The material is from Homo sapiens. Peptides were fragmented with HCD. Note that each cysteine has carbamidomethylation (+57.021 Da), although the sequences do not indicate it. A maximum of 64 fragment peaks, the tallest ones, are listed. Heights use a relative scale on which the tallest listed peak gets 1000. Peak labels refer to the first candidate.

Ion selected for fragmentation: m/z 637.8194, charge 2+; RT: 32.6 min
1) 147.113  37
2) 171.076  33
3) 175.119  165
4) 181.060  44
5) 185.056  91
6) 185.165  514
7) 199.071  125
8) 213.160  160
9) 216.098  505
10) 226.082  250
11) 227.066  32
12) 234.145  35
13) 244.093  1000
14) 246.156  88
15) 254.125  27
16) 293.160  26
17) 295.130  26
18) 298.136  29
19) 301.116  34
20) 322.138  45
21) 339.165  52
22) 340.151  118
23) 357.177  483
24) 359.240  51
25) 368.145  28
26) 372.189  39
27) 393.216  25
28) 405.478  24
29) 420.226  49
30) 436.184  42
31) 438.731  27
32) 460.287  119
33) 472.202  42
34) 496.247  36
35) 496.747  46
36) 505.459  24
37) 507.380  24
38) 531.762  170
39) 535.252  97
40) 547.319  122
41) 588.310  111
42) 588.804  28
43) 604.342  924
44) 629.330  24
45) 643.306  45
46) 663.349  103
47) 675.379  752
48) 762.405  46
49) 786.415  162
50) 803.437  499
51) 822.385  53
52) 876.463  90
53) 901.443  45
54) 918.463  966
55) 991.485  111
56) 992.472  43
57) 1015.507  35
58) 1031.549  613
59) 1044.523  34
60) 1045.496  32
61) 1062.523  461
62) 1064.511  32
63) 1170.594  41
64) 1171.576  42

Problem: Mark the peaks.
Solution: 175.119 y1 | 246.156 y2 | 359.240 y3 | 460.287 y4 | 547.319 y5 | 604.342 y6 | 675.379 y7 | 803.437 y8 | 918.463 y9 | 1031.549 y10 | 244.093 b2 | 357.177 b3 | 472.202 b4 | 786.415 y8-NH3 | 393.216 y8-H2O++ | 901.443 y9-NH3 | 226.082 b2-H2O | 227.066 b2-NH3 | 339.165 b3-H2O | 340.151 b3-NH3 | 216.098 a2

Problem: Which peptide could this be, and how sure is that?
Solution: NELDQAGSTLAR
How sure: confident
Other candidates: none found

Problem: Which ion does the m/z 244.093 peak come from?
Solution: The ion b2 accounts for m/z 244.093: the first 2 residues (NE), charge 1+.